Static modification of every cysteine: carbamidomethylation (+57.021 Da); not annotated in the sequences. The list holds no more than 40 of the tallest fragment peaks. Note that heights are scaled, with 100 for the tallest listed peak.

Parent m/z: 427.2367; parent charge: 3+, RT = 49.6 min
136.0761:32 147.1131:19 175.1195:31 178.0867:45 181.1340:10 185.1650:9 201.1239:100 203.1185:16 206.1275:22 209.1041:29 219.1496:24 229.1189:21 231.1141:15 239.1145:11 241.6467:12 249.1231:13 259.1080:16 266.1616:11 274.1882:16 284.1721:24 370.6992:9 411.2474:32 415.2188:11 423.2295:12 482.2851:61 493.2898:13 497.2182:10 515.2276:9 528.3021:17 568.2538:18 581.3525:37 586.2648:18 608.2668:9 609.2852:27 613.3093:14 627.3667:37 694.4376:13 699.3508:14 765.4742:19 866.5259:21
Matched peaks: 175.1195 [y1] | 274.1882 [y2] | 411.2474 [y3] | 206.1275 [y3++] | 482.2851 [y4] | 241.6467 [y4++] | 581.3525 [y5] | 694.4376 [y6] | 765.4742 [y7] | 866.5259 [y8] | 515.2276 [b4] | 586.2648 [b5] | 699.3508 [b6] | 493.2898 [y9-H2O++] | 259.1080 [b2-H2O] | 497.2182 [b4-H2O] | 568.2538 [b5-H2O] | 178.0867 [a1] | 249.1231 [a2] | 209.1041 [internal-AH] | 239.1145 [internal-HT] | 136.0761 [Y immonium]
ID: [+42.0106]-YAHTAIVAHVR
Estimated confidence: strong
Mods: acetylation on the N-terminus
Molecular formula: C58H90N18O15
Theoretical neutral mass: 1278.6833 Da
Explained intensity: 56%
Backbone bonds with an ion: 8 of 10
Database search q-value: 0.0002

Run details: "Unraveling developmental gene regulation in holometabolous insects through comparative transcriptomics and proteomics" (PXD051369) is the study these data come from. The sample comes from Bombyx mori. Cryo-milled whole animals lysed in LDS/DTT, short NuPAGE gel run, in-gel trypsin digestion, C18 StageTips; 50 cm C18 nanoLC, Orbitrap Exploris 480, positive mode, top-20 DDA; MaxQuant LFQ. The sample: material: whole animal; time: pupa, day 3 post-pupation; stage: pupa. enzyme=trypsin. MS2 spectra: HCD, acquired on Orbitrap Exploris 480.